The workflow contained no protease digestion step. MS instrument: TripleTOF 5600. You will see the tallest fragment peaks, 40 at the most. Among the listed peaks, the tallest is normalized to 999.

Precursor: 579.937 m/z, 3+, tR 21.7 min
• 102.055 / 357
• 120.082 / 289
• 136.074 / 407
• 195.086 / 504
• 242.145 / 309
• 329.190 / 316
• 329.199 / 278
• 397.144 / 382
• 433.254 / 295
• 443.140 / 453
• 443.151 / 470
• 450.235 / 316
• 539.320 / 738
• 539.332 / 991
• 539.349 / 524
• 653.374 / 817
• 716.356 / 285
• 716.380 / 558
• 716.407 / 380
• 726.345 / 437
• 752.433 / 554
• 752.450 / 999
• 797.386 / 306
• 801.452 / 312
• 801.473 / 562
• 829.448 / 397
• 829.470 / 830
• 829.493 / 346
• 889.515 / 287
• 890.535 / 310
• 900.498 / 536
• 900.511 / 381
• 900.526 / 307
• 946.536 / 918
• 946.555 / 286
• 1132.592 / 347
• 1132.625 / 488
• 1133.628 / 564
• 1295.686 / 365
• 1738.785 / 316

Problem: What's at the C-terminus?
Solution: Arginine, R.

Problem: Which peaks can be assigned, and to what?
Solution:
102.055: immonium E
136.074: immonium Y
329.190: y3
443.140: b4
539.332: y5
653.374: y6
752.433: y7
889.515: y8
946.536: y9
1132.592: y10
1295.686: y11

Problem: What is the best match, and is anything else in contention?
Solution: [Gln->pyro-Glu]-QSEDYWGHVNPIGPR
How sure: 0.99
Other contenders: none